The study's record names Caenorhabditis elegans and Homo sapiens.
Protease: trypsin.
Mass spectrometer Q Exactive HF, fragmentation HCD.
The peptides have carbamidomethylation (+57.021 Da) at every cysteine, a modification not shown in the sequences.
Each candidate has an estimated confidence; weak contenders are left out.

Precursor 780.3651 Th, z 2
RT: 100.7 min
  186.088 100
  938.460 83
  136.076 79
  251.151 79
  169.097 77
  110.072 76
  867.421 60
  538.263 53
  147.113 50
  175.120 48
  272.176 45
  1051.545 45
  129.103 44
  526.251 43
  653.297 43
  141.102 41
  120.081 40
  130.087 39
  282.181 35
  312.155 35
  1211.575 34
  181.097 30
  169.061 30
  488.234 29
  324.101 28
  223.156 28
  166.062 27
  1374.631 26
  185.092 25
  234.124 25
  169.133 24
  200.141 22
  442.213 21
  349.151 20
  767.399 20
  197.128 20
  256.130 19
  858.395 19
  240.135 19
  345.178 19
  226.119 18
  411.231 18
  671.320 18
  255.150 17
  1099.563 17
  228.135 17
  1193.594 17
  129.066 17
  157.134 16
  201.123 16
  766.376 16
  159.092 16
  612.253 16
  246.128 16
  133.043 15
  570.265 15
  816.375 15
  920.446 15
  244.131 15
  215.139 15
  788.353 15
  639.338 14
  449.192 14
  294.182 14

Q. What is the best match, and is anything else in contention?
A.
#1 GQYCLATIDAYER (prob. 0.99)

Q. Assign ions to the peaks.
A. immonium C(cam) 133.043 | immonium Y 136.076 | b2-NH3 169.061 | y1 175.120 | b2 186.088 | b3 349.151 | y4 538.263 | y6 766.376 | y7 867.421 | y8-H2O 920.446 | y8 938.460 | y9 1051.545 | y10 1211.575 | y11 1374.631

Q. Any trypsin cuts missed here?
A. Missed sites: 0.

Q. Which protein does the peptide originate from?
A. Nose resistant to fluoxetine protein 6 (nrf-6, Q09225, Caenorhabditis elegans), residues 198 to 210.

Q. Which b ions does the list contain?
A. b2 and b3.